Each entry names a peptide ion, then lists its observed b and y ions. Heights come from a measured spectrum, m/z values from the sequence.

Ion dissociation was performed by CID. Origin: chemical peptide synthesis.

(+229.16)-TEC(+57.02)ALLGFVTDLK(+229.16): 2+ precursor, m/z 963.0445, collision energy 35
331.218 5 b1+
376.276 18 y1+
460.260 15 b2+
489.360 98 y2+
604.387 14 y3+
620.291 17 b3+
691.328 37 b4+
705.434 28 y4+
804.503 100 y5+
917.496 77 b6+
951.571 11 y6+
974.518 23 b7+
1008.593 84 y7+
1121.586 71 b8+
1220.655 25 b9+
1234.761 19 y9+
1305.798 10 y10+
1321.702 8 b10+
1436.729 77 b11+
1465.829 15 y11+
1549.813 12 b12+
1594.871 7 y12+

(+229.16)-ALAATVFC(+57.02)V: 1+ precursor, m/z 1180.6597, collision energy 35
414.291 22 b2+
485.328 40 b3+
556.366 48 b4+
657.413 73 b5+
756.482 91 b6+
880.460 2 y8+
903.550 100 b7+
1063.581 57 b8+

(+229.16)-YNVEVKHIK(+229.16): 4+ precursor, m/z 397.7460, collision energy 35
245.184 8 y2++
285.199 23 y5+++
313.713 23 y3++
328.213 4 y6+++
361.236 22 y7+++
367.208 15 b7+++
376.276 45 y1+
377.760 100 y4++
393.234 5 b1+
404.903 3 b8+++
427.295 52 y5++
481.779 5 b6++
489.360 9 y2+
491.816 95 y6++
507.276 54 b2+
541.350 37 y7++
550.309 14 b7++
606.345 18 b3+
606.851 8 b8++
626.419 8 y3+
735.387 4 b4+

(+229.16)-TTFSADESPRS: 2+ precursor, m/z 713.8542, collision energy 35
331.218 4 b1+
345.656 1 y6++
359.204 6 y3+
432.266 4 b2+
446.236 25 y4+
575.278 79 y5+
579.334 4 b3+
661.333 27 b10++
666.366 6 b4+
690.305 4 y6+
737.403 5 b5+
761.342 3 y7+
848.374 7 y8+
852.430 100 b6+
981.473 25 b7+
995.443 5 y9+
1068.505 15 b8+
1096.491 10 y10+

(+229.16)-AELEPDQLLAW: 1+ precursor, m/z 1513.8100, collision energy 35
430.250 3 b2+
543.334 8 b3+
672.377 46 b4+
769.429 2 b5+
842.441 4 y7+
884.456 56 b6+
1012.515 24 b7+
1084.567 1 y9+
1125.599 44 b8+
1238.683 75 b9+
1309.720 100 b10+

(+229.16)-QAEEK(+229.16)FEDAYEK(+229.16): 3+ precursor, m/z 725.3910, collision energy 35
358.229 9 b1+
376.276 18 y1+
429.266 3 b2+
505.318 9 y2+
522.808 18 b5++
558.308 12 b3+
596.342 10 b6++
660.864 31 b7++
668.382 14 y3+
687.351 11 b4+
718.377 100 b8++
739.419 81 y4+
744.411 17 y8++
753.896 25 b9++
808.932 13 y9++
835.427 15 b10++
854.446 17 y5+
873.454 12 y10++
899.949 31 b11++
908.972 47 y11++
983.488 9 y6+
1130.557 6 y7+
1435.747 2 b8+
1669.847 3 b10+

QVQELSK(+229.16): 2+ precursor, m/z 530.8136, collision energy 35
228.134 5 b2+
353.221 2 y4++
356.193 5 b3+
376.276 45 y1+
417.250 11 y5++
463.308 100 y2+
466.784 4 y6++
485.235 12 b4+
576.392 26 y3+
598.320 18 b5+
685.352 9 b6+
705.434 19 y4+
833.493 17 y5+

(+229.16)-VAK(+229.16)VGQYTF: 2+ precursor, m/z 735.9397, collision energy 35
267.134 1 y2+
329.239 14 b1+
400.276 6 b2+
428.805 15 b4++
430.197 1 y3+
457.315 13 b5++
521.345 63 b6++
571.824 2 y8++
602.876 100 b7++
653.400 82 b8++
714.346 21 y6+
757.534 14 b3+
856.602 7 b4+
913.624 5 b5+
1041.682 7 b6+
1071.604 9 y7+
1142.641 32 y8+
1204.745 2 b7+

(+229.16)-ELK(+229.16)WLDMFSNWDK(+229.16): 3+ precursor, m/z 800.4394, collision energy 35
359.213 3 b1+
376.276 18 y1+
415.281 5 b3++
472.297 2 b2+
491.303 7 y2+
508.321 8 b4++
564.863 12 b5++
622.376 100 b6++
677.382 9 y3+
687.896 21 b7++
761.431 20 b8++
785.882 2 y10++
804.947 1 b9++
829.555 2 b3+
861.968 12 b10++
878.457 14 y5+
955.008 7 b11++
964.511 3 y11++
1012.521 31 b12++
1015.634 1 b4+
1021.053 6 y12++
1025.525 6 y6+
1128.718 2 b5+
1156.566 19 y7+
1243.745 3 b6+
1271.593 4 y8+
1374.786 1 b7+
1384.677 1 y9+

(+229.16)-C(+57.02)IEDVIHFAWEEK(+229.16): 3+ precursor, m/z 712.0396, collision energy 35
376.276 45 y1+
505.318 38 y2+
519.776 15 y6++
548.787 87 b7++
588.306 35 y7++
622.321 69 b8++
632.328 11 b3+
634.361 45 y3+
644.848 7 y8++
657.839 100 b9++
694.382 64 y9++
747.354 29 b4+
750.879 27 b10++
751.896 9 y10++
815.400 47 b11++
816.417 7 y11++
820.440 64 y4+
846.423 22 b5+
872.959 5 y12++
879.922 20 b12++
891.477 58 y5+
959.507 60 b6+
1038.546 31 y6+
1096.566 5 b7+
1175.605 7 y7+
1243.634 2 b8+

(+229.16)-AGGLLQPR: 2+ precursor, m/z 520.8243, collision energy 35
175.119 9 y1+
257.161 1 y4++
272.172 15 y2+
301.207 12 b1+
313.703 7 y5++
358.229 5 b2+
370.724 3 y7++
400.230 4 y3+
415.250 13 b3+
513.314 8 y4+
528.334 33 b4+
626.398 5 y5+
641.418 43 b5+
683.420 7 y6+
740.441 36 y7+
769.477 100 b6+
866.530 6 b7+

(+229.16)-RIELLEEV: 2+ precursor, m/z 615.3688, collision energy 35
247.129 1 y2+
371.245 4 b4++
386.271 5 b1+
427.787 10 b5++
489.255 1 y4+
492.308 42 b6++
499.355 6 b2+
556.829 100 b7++
602.340 2 y5+
628.398 4 b3+
741.482 3 b4+
844.466 4 y7+
854.566 7 b5+
983.609 7 b6+
1112.651 2 b7+

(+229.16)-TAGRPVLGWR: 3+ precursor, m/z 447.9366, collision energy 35
175.119 10 y1+
308.192 100 b4++
331.218 5 b1+
356.719 1 b5++
361.198 2 y2+
364.216 8 y6++
402.255 10 b2+
406.253 3 b6++
418.220 16 y3+
459.276 20 b3+
462.795 5 b7++
470.777 1 y8++
491.306 19 b8++
506.296 4 y9++
531.304 25 y4+
584.345 49 b9++
615.378 2 b4+
630.372 5 y5+
727.425 60 y6+
981.604 2 b8+

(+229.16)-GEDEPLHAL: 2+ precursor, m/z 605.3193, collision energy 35
340.198 8 y3+
416.234 1 b2+
504.253 100 b7++
531.261 23 b3+
539.772 81 b8++
550.335 7 y5+
660.304 14 b4+
679.377 7 y6+
757.357 1 b5+
870.441 41 b6+